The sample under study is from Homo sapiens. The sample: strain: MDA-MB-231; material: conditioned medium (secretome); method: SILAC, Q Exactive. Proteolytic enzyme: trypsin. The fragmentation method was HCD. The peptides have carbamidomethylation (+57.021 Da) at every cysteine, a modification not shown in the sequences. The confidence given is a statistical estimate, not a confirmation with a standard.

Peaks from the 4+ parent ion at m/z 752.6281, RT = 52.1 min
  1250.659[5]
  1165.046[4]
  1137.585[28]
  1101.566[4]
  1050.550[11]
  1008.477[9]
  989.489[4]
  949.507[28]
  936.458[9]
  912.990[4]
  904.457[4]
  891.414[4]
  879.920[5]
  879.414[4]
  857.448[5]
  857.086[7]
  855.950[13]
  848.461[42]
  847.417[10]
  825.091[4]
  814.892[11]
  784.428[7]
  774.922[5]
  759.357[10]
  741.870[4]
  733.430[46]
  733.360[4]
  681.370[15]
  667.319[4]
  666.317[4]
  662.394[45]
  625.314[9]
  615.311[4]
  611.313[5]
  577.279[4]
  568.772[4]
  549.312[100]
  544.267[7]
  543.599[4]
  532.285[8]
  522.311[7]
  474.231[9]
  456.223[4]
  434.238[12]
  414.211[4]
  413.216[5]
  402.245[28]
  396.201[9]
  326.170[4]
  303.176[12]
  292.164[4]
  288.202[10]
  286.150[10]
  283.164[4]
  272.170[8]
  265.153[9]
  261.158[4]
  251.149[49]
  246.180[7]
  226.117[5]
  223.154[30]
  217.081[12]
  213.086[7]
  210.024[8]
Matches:
1. HLYKELM[Oxidation]GPWNKDEISTTDAIFVQR, probability 99%
PTMs: oxidation on M7; Theoretical neutral mass: 3006.4909 Da; Precursor error: -2.5 ppm; Matched intensity: 66%; Cleavages seen: 14 of 24; Species: Homo sapiens; Precursor neutral mass: 3006.483 Da; Stretches of unproven order: H1-L2, K4-L6, M7-D13, Q24-R25
Peak annotations:
303.176  y2
402.245  y3
549.312  y4
662.394  y5
733.430  y6
848.461  y7
949.507  y8
1050.550  y9
1137.585  y10
1250.659  y11
251.149  b2
414.211  b3
784.428  b6
814.892  b13(2+)
543.599  b13(3+)
879.414  b14(2+)
286.150  y2-NH3
532.285  y4-NH3
396.201  b3-H2O
1165.046  b20-NH3(2+)
223.154  a2
217.081  internal TD
261.158  internal IF
292.164  internal YK
879.920  b14(2+) iso1